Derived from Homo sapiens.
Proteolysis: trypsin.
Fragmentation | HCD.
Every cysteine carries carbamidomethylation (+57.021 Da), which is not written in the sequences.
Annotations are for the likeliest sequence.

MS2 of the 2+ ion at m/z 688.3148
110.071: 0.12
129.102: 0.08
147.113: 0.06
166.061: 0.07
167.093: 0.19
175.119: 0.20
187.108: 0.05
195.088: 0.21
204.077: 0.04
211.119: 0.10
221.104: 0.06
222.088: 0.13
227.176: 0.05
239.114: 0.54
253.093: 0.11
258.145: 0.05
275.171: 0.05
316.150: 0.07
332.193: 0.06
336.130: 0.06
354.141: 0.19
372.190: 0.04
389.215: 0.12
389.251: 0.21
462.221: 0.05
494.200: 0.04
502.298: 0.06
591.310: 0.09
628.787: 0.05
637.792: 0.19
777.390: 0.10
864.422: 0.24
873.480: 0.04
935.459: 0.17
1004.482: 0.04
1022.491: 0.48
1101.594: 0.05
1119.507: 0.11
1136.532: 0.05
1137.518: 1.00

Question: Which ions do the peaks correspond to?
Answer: immonium H (110.071), y1 (175.119), a2 (211.119), b2-H2O (221.104), b2 (239.114), internal HN[Deamidated] (253.093), b3-H2O (336.130), b3 (354.141), y3 (389.251), y5 (591.310), y11-H2O++ (628.787), y11++ (637.792), y6 (777.390), y7 (864.422), y8 (935.459), y9-H2O (1004.482), y9 (1022.491), y10-H2O (1119.507), y10 (1137.518)

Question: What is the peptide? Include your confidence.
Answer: THN[Deamidated]SASWSDTLR
Reliability: 0.99

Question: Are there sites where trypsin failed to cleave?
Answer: The peptide contains none.